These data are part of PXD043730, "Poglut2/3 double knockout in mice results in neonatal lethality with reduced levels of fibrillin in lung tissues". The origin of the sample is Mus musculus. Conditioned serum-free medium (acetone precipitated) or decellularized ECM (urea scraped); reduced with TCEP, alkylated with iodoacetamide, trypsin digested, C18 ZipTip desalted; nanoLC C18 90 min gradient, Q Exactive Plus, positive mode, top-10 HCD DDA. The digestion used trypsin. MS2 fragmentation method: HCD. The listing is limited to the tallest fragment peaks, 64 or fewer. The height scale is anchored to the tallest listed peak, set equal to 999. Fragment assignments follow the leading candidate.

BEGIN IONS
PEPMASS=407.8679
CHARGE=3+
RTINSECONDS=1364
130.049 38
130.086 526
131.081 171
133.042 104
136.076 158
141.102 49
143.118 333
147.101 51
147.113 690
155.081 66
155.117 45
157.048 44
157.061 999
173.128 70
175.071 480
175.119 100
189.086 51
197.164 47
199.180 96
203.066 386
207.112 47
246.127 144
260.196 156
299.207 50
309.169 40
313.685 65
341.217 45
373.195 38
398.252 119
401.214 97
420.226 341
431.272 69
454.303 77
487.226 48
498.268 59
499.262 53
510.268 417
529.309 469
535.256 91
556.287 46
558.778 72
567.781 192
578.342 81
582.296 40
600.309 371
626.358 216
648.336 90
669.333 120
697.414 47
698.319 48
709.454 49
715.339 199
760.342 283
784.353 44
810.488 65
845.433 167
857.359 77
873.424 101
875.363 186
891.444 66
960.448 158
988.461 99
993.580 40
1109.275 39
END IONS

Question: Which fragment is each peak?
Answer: y1 147.113; y2 260.196; y3 420.226; y4 535.256; y5 648.336; y8(2+) 510.268; y9(2+) 567.781; b2 203.066; y1-NH3 130.086; y9-H2O(2+) 558.778; b6-H2O 669.333; b7-H2O 784.353; a2 175.071; int. DTNR 487.226; int. NRLD 499.262; imm(C(cam)) 133.042

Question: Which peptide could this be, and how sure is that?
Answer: SDTNRLDC(cam)LK
Conf.: 0.99

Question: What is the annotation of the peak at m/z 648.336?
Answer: mz=648.336; ion=y5; description=the last 5 residues (LDCLK), charge 1+

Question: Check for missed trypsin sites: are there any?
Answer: The count is 1, after R5.

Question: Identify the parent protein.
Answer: Extracellular matrix protein 1 (Ecm1, Q61508), residues 244 to 253 (shared; other genes: 2).

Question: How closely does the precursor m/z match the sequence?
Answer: Against the calculated m/z of 407.8679, the error is -0.1 ppm.